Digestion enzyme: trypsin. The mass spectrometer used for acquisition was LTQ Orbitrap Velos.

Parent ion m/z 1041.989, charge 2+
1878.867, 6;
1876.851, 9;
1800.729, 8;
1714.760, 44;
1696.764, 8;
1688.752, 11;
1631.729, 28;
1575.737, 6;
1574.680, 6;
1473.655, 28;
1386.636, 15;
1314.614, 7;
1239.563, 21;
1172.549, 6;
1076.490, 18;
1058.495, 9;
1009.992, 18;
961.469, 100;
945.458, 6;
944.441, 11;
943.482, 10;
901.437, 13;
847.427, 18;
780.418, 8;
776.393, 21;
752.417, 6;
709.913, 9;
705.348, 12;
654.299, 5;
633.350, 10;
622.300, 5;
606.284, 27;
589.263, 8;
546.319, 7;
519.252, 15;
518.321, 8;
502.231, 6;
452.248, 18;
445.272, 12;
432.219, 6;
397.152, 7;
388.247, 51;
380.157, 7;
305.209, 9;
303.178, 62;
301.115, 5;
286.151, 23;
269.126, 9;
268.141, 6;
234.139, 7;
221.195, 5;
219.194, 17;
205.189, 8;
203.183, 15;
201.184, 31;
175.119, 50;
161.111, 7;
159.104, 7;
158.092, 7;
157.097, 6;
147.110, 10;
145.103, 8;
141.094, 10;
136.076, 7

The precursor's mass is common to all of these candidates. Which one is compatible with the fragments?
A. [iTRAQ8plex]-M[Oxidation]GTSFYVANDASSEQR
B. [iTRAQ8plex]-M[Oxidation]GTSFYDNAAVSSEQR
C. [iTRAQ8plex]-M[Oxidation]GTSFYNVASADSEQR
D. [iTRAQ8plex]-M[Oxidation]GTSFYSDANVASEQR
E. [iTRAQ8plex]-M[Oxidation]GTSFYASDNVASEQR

Choice B ([iTRAQ8plex]-M[Oxidation]GTSFYDNAAVSSEQR).

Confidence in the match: 99%
Annotated peaks: 136.08 -> Imm-Y; 158.09 -> y(1)-NH3; 175.12 -> y(1); 286.15 -> y(2)-NH3; 301.12 -> internal DNA; 303.18 -> y(2); 432.22 -> y(3); 445.27 -> b(2)-CH4SO; 452.25 -> b(1); 502.23 -> y(4)-NH3; 519.25 -> y(4); 546.32 -> b(3)-CH4SO; 589.26 -> y(5)-NH3; 606.28 -> y(5); 633.35 -> b(4)-CH4SO; 705.35 -> y(6); 776.39 -> y(7); 780.42 -> b(5)-CH4SO; 847.43 -> y(8); 943.48 -> b(6)-CH4SO; 944.44 -> y(9)-NH3; 961.47 -> y(9); 1009.99 -> prec-CH4SO++; 1058.50 -> y(10)-H2O; 1076.49 -> y(10); 1172.55 -> b(8)-CH4SO; 1239.56 -> y(11); 1386.64 -> y(12); 1473.66 -> y(13); 1631.73 -> y(15)